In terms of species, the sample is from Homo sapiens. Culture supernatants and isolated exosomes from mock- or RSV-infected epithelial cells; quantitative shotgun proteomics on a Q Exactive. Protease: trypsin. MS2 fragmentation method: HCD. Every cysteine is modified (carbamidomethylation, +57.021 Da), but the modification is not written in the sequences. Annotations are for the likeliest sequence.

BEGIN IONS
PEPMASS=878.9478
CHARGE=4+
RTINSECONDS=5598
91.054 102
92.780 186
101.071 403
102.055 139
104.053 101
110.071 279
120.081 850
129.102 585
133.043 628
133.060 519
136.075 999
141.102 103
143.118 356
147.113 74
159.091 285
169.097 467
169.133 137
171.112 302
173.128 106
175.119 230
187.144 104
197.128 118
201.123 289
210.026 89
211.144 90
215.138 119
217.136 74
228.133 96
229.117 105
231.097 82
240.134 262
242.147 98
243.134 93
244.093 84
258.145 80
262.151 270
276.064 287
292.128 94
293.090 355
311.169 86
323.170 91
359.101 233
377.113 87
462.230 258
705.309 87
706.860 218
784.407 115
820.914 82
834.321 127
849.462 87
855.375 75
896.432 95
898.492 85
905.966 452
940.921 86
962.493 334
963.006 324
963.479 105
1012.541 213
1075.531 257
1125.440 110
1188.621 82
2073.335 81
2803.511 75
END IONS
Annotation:
mz,ion
175.119,y1 +R
262.151,y2 +S
462.230,y4 +AE
705.309,y7 +AGD
1075.531,y10 +IKE
1188.621,y11 +L
706.860,y13^2+ +SH
820.914,y15^2+ +LD
905.966,y17^2+ +GL
258.145,b2 +EK
240.134,b2-H2O
102.055,a1
244.093,int AGD
359.101,int CDT-H2O
377.113,int CDT
101.071,imm Q
110.071,imm H
133.043,imm C(cam)
Candidates, best first:
- EKVETELQGVCDTVLGLLDSHLIKEAGDAESR isolated at M+1, good
Formula: C148H247N41O55S; Calculated monoisotopic mass: 3510.7512 Da; Explained intensity: 31%; Backbone bonds with an ion: 10 of 31; From protein: 14-3-3 protein sigma (SFN, P31947); Precursor neutral mass: 3511.762 Da (M+1 peak)